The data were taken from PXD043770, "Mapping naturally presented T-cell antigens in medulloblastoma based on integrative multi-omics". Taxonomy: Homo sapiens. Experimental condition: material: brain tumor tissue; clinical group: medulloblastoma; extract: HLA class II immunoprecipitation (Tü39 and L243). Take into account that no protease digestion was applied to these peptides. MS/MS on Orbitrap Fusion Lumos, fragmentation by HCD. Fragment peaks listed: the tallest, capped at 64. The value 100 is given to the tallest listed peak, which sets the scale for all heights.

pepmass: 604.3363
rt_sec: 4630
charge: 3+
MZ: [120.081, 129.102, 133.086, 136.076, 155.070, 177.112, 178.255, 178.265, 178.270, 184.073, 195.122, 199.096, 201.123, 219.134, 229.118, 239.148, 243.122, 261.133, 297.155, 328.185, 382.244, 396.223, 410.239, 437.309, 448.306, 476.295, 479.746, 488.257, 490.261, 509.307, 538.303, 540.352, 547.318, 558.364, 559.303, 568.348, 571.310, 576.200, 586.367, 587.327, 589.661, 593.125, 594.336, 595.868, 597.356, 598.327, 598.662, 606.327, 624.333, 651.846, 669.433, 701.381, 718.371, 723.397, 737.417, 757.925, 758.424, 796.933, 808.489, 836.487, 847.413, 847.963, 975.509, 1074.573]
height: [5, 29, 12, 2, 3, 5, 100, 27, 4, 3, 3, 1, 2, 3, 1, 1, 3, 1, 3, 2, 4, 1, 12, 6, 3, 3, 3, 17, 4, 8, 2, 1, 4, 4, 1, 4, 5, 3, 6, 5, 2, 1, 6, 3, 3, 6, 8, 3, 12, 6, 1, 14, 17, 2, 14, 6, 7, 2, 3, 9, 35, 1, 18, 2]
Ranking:
1. [Gln->pyro-Glu]-QGKIVDLVKELDRDTV 99%
Theoretical neutral mass: 1809.9836 Da
Error: +1.9 ppm
Matched intensity: 47%
Taxon: Homo sapiens
Measured neutral mass: 1809.987 Da
Order taken from the database: Q1-K3, L11-D12, R13-D14, T15-V16
Ion assignments: 219.134 [y2]; 490.261 [y4]; 718.371 [y6]; 847.413 [y7]; 975.509 [y8]; 488.257 [y8²⁺]; 1074.573 [y9]; 594.336 [y10²⁺]; 651.846 [y11²⁺]; 701.381 [y12²⁺]; 757.925 [y13²⁺]; 297.155 [b3]; 410.239 [b4]; 509.307 [b5]; 624.333 [b6]; 737.417 [b7]; 836.487 [b8]; 547.318 [b10²⁺]; 796.933 [b14²⁺]; 201.123 [y2-H2O]; 479.746 [y8-NH3²⁺]; 606.327 [b6-H2O]; 382.244 [a4]; 808.489 [a8]; 598.327 [prec-H2O³⁺]; 598.662 [prec-NH3³⁺]; 229.118 [int. DL]; 328.185 [int. IVD]; 758.424 [y13²⁺ 13C]